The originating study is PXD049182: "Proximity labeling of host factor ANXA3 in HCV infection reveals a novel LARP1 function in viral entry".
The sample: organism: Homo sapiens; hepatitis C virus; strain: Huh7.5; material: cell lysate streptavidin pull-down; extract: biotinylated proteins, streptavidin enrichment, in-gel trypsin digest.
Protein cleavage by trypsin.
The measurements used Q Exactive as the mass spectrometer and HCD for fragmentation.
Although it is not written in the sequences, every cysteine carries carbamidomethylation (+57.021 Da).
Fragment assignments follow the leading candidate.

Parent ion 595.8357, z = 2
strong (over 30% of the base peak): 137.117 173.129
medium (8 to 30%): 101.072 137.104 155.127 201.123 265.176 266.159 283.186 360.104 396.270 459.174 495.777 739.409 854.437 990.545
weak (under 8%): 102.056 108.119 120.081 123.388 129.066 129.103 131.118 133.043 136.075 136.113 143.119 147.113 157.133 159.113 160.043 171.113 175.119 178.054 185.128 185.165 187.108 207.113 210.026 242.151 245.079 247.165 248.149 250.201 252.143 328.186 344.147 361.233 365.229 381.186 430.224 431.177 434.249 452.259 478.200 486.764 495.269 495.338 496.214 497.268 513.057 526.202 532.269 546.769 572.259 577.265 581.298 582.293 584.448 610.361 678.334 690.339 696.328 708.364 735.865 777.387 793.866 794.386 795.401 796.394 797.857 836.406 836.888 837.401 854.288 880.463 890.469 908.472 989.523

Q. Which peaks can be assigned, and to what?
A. {"imm(Q)": 101.07, "imm(E)": 102.06, "y_1-H2O": 137.12, "y_1": 155.13, "a_2": 173.13, "b_2": 201.12, "internal LQ": 242.15, "internal DE": 245.08, "internal LK(+8)": 250.20, "internal K(+8)D": 252.14, "y_2-H2O": 265.18, "y_2-NH3": 266.16, "y_2": 283.19, "internal DVL": 328.19, "internal EDV": 344.15, "internal DED": 360.10, "internal LK(+8)D": 365.23, "internal K(+8)DE": 381.19, "y_3": 396.27, "b_4-H2O": 434.25, "b_4": 452.26, "internal DEDV": 459.17, "y_8-H2O^2": 486.76, "y_4": 495.34, "y_8^2": 495.78, "internal K(+8)DED": 496.21, "b_5": 581.30, "y_5": 610.36, "b_6": 696.33, "y_6": 739.41, "b_7-H2O": 777.39, "b_7": 795.40, "y_7-NH3": 837.40, "y_7": 854.44, "b_8-H2O": 890.47, "b_8": 908.47, "y_8": 990.55}

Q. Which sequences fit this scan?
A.
1) SLK(+8)DEDVLQK(+8) [0.99]